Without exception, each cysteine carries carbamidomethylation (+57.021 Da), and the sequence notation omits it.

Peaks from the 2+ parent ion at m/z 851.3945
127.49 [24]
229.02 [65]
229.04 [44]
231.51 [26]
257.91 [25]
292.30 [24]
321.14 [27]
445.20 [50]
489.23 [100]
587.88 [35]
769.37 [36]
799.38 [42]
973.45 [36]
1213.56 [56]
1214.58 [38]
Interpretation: KNSDPWAASQQPASSAG (90%)
Modifications: none
Precursor mass error: -0.6 ppm
Intensity explained: 44%
Protein: Epsin-2 (EPN2, O95208)
Location: 406-422
Organism: Homo sapiens
Residues whose order the peaks leave open: K1-D4, P5-A7, A8-Q11, P12-A13, S14-G17
Peak labels:
| m/z | ion |
|---|---|
| 321.14 | y4 |
| 489.23 | y6 |
| 445.20 | b4 |
| 799.38 | b7 |
| 1213.56 | b11 |

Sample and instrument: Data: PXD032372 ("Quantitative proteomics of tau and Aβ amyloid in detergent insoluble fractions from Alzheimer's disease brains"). Species of origin: Homo sapiens. Experimental condition: material: frontal cortex; clinical group: Alzheimer's disease. Protease for the digest: Lys-N. Fragmentation by HCD; spectra measured on Orbitrap Eclipse.